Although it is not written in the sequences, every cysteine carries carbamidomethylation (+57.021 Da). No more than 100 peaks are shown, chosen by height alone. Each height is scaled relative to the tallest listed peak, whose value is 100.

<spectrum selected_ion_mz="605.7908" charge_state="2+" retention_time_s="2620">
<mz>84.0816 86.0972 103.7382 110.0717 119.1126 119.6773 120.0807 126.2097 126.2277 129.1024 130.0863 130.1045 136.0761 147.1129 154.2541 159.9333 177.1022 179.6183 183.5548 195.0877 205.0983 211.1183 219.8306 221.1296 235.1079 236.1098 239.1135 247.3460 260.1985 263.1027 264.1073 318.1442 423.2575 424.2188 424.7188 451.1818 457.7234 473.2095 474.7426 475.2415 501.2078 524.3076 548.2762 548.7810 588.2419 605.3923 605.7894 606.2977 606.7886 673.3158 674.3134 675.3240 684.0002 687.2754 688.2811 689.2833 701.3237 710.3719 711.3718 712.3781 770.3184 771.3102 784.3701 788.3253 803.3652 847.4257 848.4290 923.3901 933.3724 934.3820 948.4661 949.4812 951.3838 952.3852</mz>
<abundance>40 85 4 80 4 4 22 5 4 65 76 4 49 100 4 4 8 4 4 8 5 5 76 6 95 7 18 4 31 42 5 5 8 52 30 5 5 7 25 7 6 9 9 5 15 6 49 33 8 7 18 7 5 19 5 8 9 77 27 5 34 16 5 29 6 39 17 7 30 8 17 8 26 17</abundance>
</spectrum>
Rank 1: DFTHGETYIK (confident, 99%)
Formula: C55H79N13O18
Precursor error: +0.4 ppm
Explained intensity: 80%
Precursor neutral mass: 1209.567 Da
Stretches of unproven order: G5-E6
Matched peaks:
84.0816 immonium K-NH3
86.0972 immonium L/I
110.0717 immonium H
120.0807 immonium F
129.1024 y1-H2O
130.0863 y1-NH3
130.1045 y1-H2O isotope
136.0761 immonium Y
147.1129 y1
195.0877 HG internal
211.1183 TH-CO internal
235.1079 a2
236.1098 a2 isotope
239.1135 TH internal
260.1985 y2
263.1027 b2
264.1073 b2 isotope
423.2575 y3
424.2188 y7 2+
424.7188 y7 2+ isotope
451.1818 GETY internal
474.7426 y8 2+
475.2415 y8 2+ isotope
501.2078 b4
524.3076 y4
548.2762 y9 2+
548.7810 y9 2+ isotope
605.7894 precursor 2+
687.2754 b6
688.2811 b6 isotope
710.3719 y6
711.3718 y6 isotope
712.3781 y6 2nd isotope
770.3184 b7-H2O
788.3253 b7
847.4257 y7
848.4290 y7 isotope
923.3901 a8
933.3724 b8-H2O
934.3820 b8-H2O isotope
951.3838 b8
952.3852 b8 isotope

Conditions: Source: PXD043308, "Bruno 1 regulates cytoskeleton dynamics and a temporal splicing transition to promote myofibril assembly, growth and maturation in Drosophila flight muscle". The sample was obtained from Drosophila melanogaster. Experimental condition: material: flight muscle. Peptides were produced with trypsin as the protease. Mass spectrometer: Q Exactive HF. Fragmentation method: HCD.